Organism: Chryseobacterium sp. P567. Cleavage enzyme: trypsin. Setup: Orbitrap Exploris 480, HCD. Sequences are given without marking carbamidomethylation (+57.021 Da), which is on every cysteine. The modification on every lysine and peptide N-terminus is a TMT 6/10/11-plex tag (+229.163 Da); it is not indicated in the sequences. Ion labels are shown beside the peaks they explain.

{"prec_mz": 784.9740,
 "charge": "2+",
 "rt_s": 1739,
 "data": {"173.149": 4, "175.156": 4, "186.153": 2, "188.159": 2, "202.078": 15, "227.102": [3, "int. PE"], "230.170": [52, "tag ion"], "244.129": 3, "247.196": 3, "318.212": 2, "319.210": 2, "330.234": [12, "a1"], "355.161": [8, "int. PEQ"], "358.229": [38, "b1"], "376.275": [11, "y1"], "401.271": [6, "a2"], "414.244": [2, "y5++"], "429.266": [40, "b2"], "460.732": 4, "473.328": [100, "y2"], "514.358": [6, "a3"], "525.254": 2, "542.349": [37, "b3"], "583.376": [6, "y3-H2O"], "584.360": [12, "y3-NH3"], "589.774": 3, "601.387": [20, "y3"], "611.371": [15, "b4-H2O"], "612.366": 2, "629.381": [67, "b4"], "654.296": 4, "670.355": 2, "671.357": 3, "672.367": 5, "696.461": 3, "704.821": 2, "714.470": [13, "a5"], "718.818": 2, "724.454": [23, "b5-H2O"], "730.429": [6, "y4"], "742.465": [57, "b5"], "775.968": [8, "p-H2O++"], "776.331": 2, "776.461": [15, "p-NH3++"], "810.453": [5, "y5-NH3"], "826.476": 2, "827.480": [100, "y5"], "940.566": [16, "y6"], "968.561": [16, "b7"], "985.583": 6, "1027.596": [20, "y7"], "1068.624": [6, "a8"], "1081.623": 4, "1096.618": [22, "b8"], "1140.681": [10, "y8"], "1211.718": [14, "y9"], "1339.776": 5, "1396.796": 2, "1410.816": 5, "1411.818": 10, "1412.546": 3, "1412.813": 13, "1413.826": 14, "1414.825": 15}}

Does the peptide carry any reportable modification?
No.

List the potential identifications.
QALSLPEQPK
How sure: 99%